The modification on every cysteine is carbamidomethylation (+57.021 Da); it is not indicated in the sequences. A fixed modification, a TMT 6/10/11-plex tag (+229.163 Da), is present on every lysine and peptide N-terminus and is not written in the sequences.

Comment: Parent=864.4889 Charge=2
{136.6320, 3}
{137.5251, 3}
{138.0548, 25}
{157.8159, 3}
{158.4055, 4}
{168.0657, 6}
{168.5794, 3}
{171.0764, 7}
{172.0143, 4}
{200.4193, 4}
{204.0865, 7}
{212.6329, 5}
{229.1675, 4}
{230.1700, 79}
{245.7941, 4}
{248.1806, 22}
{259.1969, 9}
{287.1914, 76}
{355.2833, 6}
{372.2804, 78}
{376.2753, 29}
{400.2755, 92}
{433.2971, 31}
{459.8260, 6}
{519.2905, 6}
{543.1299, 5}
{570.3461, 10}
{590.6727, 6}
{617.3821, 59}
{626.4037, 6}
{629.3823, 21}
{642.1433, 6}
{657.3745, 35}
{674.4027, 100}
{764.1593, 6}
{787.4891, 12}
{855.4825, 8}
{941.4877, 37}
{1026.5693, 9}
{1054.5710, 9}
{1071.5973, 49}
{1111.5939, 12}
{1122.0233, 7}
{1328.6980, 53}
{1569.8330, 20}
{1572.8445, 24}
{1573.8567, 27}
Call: GLP[+15.9949]GSP[+15.9949]GNIGP[+15.9949]AGK (prob. 75%)
Observed mass: 1726.963 Da
Assigned peaks: 674.4027 = y5+ | 400.2755 = b2+ | 230.1700 = intact tag | 372.2804 = a2+ | 287.1914 = b1+ | 617.3821 = y4+ | 1328.6980 = y12+ | 1071.5973 = y9+ | 941.4877 = b8+ | 657.3745 = b5+ | 433.2971 = y2+ | 376.2753 = y1+ | 629.3823 = a5+ | 787.4891 = y6+ | 1111.5939 = b10+ | 570.3461 = b4+ | 1054.5710 = b9+ | 259.1969 = a1+ | 855.4825 = parent-H2O++ | 171.0764 = internal P[+15.9949]G

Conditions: Derived from Homo sapiens. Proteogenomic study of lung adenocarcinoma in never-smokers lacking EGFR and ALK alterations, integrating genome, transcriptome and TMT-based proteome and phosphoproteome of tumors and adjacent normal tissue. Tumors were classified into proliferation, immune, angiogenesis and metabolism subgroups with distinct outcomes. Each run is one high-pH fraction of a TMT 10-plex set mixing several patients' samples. Conditions of this sample: material: lung tissue; clinical group: never-smoker lung adenocarcinoma without EGFR or ALK alteration; extract: tryptic peptides, high-pH reversed-phase fraction, global proteome; fraction: 1. Digestion of the proteins employed trypsin. Recorded with HCD fragmentation (instrument: Q Exactive).